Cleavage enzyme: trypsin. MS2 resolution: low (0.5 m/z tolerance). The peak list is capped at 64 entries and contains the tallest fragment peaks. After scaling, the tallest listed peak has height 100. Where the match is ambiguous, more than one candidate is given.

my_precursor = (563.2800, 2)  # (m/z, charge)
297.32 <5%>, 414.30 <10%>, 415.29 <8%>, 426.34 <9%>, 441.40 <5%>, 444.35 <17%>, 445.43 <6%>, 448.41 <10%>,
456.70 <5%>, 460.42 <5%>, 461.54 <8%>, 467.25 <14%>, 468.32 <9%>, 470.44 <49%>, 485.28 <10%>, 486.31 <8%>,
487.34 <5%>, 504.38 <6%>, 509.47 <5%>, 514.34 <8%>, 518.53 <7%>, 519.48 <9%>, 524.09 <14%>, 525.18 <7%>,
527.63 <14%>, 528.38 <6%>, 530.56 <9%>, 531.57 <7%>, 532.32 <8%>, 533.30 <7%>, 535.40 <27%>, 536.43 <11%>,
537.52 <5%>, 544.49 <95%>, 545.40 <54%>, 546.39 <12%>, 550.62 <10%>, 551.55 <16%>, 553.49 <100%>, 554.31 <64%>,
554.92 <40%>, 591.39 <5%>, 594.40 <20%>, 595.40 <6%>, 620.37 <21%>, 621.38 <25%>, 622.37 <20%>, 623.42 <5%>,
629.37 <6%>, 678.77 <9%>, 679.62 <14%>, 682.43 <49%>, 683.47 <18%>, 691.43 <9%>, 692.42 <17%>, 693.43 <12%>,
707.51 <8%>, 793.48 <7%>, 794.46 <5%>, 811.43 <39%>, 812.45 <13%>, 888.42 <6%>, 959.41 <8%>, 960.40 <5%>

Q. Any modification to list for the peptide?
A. None.

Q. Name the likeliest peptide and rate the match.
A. ADKEFSSVSR (very high)

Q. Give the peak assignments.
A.
b3-H2O 297.32
b4-H2O 426.34
b4 444.35
b4 M+1 445.43
y4 448.41
y8^2 470.44
y5 535.40
y5 M+1 536.43
b5 591.39
y6 682.43
y6 M+1 683.47
y7-H2O 793.48
y7 811.43
y7 M+1 812.45

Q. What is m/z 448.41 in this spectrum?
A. Peak m/z 448.41 -> y4: the last 4 residues (SVSR), charge 1+.